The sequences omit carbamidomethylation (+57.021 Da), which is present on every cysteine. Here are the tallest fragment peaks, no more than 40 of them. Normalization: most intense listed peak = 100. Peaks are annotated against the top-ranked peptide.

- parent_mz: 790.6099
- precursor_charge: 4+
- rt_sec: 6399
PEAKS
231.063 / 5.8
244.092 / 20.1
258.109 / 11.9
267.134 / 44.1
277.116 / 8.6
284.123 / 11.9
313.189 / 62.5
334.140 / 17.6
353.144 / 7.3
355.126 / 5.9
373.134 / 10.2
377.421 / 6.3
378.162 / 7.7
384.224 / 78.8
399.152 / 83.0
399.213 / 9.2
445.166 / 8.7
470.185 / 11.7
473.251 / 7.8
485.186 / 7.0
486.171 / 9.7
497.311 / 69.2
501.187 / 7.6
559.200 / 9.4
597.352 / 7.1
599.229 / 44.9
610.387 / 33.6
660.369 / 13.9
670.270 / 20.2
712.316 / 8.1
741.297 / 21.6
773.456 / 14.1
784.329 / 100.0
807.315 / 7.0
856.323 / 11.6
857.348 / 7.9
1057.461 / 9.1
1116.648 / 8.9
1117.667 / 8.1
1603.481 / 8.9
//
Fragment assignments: int(ADA) 258.109; y2 267.134; int(PDA) 284.123; b3 313.189; int(EGF) 334.140; int(DQE-H2O) 355.126; int(DQE) 373.134; y3-H2O 378.162; b4 384.224; int(PDAD) 399.152; int(PDADA) 470.185; b5 497.311; int(PDADAE) 599.229; b6 610.387; b7 773.456; y7-H2O 807.315
Top hit: AIQAILYSTEEGFEIPDADAEAADDQETF
Estimated confidence: 0.60
Other candidates: none

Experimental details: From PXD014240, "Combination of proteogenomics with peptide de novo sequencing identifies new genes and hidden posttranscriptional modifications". The sample was sourced from Sordaria macrospora. Recorded for this sample: strain: R19027 (wild type); genotype: wild type; genome: PRJNA391581; material: mycelium; time: 7 days; medium: BMM liquid medium; method: trypsin digestion, pH 8. The proteins underwent trypsin digestion.